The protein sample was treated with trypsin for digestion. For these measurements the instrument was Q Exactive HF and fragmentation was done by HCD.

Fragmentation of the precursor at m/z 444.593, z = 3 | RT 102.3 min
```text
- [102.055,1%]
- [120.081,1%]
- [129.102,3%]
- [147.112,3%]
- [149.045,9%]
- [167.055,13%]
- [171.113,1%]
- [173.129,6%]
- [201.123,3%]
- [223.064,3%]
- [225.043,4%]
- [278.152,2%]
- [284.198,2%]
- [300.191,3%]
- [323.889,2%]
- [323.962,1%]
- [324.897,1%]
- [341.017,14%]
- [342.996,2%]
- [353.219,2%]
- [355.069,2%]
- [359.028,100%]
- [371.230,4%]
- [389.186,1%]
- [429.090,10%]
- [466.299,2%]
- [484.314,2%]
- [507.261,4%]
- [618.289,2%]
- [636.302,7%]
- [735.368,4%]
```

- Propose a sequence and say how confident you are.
  SLVALLVETQMK
Confidence: 99%
Alternatives: none found

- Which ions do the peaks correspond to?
  imm. E (102.055), y1-H2O (129.102), y1 (147.112), a2 (173.129), b2 (201.123), y2 (278.152), internal LVA (284.198), b3 (300.191), b4-H2O (353.219), b4 (371.230), y3-NH3 (389.186), b5-H2O (466.299), b5 (484.314), y4 (507.261), y5-H2O (618.289), y5 (636.302), y6 (735.368)

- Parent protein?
  SWI/SNF complex subunit SMARCC1 (Smarcc1, P97496), residues 893 to 904 (shared; other genes: 1).

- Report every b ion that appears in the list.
  b2, b3, b4 and b5.

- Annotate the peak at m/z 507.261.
  m/z 507.261 = y4; the last 4 residues (TQMK), charge 1+.

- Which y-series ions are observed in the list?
  y1, y2, y4, y5 and y6.